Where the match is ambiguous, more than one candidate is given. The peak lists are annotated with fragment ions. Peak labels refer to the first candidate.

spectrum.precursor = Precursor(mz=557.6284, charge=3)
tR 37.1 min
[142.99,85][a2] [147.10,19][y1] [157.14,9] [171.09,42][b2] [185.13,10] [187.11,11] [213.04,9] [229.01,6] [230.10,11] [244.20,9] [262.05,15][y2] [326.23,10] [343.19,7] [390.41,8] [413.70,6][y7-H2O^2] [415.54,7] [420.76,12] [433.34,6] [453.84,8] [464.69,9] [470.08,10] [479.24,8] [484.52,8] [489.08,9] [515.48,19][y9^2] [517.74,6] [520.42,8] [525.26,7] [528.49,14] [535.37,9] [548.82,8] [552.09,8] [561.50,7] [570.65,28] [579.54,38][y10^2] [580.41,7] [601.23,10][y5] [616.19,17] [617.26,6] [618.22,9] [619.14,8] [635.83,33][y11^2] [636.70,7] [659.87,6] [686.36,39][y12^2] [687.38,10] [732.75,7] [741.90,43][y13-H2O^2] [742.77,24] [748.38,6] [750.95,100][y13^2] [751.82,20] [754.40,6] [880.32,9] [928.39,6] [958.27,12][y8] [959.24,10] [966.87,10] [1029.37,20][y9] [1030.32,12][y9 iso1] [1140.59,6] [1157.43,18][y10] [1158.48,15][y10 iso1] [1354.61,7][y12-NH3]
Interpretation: AVETLQANSRPIEN(deam)K
Confidence: 98%
Also possible: none in contention
Mass error: -0.1 ppm
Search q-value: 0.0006
Source protein: Chaperonin GroEL (groEL, D6GT67)
Protein's organism: Filifactor alocis
Precursor neutral mass: 1669.863 Da

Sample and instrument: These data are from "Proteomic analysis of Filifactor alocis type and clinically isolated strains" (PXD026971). Sample: Filifactor alocis. Experimental condition: material: cells; medium: fastidious anaerobe agar; time: 3 days; extract: tryptic digest (PreOmics iST). Digestion enzyme: trypsin. Spectra were acquired by HCD fragmentation; the instrument was Orbitrap Fusion. Fragment masses are of low resolution, good to about 0.5 m/z.